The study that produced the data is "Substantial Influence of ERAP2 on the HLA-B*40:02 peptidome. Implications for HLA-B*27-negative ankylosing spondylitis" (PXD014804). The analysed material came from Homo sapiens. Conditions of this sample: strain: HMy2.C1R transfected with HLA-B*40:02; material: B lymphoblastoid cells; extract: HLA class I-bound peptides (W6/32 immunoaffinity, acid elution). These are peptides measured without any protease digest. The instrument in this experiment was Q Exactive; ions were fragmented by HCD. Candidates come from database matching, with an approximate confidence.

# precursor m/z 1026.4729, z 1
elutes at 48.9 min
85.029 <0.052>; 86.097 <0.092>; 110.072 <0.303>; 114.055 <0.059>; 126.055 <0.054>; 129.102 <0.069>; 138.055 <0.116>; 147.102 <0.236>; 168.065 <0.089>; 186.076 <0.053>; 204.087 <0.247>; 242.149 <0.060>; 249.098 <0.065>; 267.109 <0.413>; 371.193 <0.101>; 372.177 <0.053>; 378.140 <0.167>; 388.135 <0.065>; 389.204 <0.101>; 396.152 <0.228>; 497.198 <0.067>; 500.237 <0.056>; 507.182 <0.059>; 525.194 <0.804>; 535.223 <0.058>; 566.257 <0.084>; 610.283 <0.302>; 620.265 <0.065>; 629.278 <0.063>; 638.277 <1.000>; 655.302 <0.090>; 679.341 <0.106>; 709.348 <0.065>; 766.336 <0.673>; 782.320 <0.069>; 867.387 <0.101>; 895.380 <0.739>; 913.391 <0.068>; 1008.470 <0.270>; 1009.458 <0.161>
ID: HEEEIQEL
Confidence: 99%
PTMs: none
Formula: C43H67N11O18
Calculated mass: 1025.4666 Da
Share of listed intensity explained: 74%
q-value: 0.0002
Protein match: Vimentin (VIM, P08670)
Position in protein: 238-245
Species: Homo sapiens
Peak assignments:
85.029 <0.052> unassigned; 86.097 <0.092> L/I immonium; 110.072 <0.303> H immonium; 114.055 <0.059> unassigned; 126.055 <0.054> unassigned; 129.102 <0.069> unassigned; 138.055 <0.116> unassigned; 147.102 <0.236> unassigned; 168.065 <0.089> unassigned; 186.076 <0.053> unassigned; 204.087 <0.247> unassigned; 242.149 <0.060> int IQ; 249.098 <0.065> unassigned; 267.109 <0.413> b2; 371.193 <0.101> y3-H2O; 372.177 <0.053> int EEI; 378.140 <0.167> unassigned; 388.135 <0.065> int EEE; 389.204 <0.101> y3; 396.152 <0.228> b3; 497.198 <0.067> a4; 500.237 <0.056> int EEIQ; 507.182 <0.059> b4-H2O; 525.194 <0.804> b4; 535.223 <0.058> unassigned; 566.257 <0.084> unassigned; 610.283 <0.302> a5; 620.265 <0.065> b5-H2O; 629.278 <0.063> unassigned; 638.277 <1.000> b5; 655.302 <0.090> unassigned; 679.341 <0.106> unassigned; 709.348 <0.065> unassigned; 766.336 <0.673> b6; 782.320 <0.069> unassigned; 867.387 <0.101> a7; 895.380 <0.739> b7; 913.391 <0.068> unassigned; 1008.470 <0.270> precursor-H2O; 1009.458 <0.161> unassigned